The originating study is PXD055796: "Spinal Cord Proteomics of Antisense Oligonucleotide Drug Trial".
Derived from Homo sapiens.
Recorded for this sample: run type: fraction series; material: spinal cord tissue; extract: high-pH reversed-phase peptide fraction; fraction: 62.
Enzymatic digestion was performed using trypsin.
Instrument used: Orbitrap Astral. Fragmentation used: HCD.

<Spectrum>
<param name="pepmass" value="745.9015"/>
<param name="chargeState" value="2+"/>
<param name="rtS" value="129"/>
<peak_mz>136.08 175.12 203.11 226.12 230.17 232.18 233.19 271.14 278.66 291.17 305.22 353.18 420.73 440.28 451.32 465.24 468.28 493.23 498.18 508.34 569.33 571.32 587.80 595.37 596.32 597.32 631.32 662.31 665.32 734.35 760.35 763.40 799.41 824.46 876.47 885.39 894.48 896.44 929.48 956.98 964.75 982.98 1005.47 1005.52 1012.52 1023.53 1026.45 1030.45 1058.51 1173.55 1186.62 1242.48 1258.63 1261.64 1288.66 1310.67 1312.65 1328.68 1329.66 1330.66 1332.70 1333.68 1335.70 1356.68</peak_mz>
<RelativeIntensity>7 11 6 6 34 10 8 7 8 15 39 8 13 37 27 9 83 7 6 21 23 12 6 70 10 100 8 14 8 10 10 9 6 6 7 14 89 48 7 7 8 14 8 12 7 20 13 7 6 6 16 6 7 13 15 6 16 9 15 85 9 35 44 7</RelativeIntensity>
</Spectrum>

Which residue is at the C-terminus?
Lysine (K)

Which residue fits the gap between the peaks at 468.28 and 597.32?
The gap equals 129.04 and corresponds to glutamate (E), which has a residue mass of 129.04.

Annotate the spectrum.
451.32	y(1)
508.34	y(2)
595.37	y(3)
894.48	y(6)
1023.53	y(7)
468.28	b(1)
597.32	b(2)
896.44	b(5)
876.47	y(6)-H2O
1005.52	y(7)-H2O
763.40	b(4)-H2O
440.28	a(1)
569.33	a(2)
136.08	Imm-Y
305.22	intact tag

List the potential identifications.
[TMTpro]-YEPSDSGK[TMTpro]
How sure: 0.98